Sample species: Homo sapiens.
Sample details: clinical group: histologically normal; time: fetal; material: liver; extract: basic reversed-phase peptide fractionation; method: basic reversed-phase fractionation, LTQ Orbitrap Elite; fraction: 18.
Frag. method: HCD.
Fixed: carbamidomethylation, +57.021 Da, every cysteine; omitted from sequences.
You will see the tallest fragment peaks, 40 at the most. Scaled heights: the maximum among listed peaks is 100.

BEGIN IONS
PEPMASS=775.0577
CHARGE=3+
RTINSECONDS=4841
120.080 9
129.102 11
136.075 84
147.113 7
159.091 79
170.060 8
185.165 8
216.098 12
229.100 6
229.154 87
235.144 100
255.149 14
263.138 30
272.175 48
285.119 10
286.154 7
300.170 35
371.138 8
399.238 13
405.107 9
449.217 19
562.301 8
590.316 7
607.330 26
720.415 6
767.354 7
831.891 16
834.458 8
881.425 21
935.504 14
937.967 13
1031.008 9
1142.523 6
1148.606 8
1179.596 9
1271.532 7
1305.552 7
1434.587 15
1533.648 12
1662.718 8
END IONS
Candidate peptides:
* YVWLVYEQDRPLKCDEPI (0.90)
Mods: only the fixed ones
Monoisotopic mass: 2322.1355 Da
Intensity explained: 71%
Cleavages seen: 5 of 17
Source protein: Phosphatidylethanolamine-binding protein 1 (PEBP1, P30086)
Order taken from the database: Y1-V2, Y6-E16, P17-I18
Labelled peaks:
136.075 → imm(Y)
159.091 → imm(W)
229.154 → y2
235.144 → a2
263.138 → b2
272.175 → int WL-CO
286.154 → int VW
300.170 → int WL
399.238 → int VWL
405.107 → int CDE
449.217 → b3
562.301 → b4
831.891 → y13^2+
881.425 → y14^2+
937.967 → y15^2+
1031.008 → y16^2+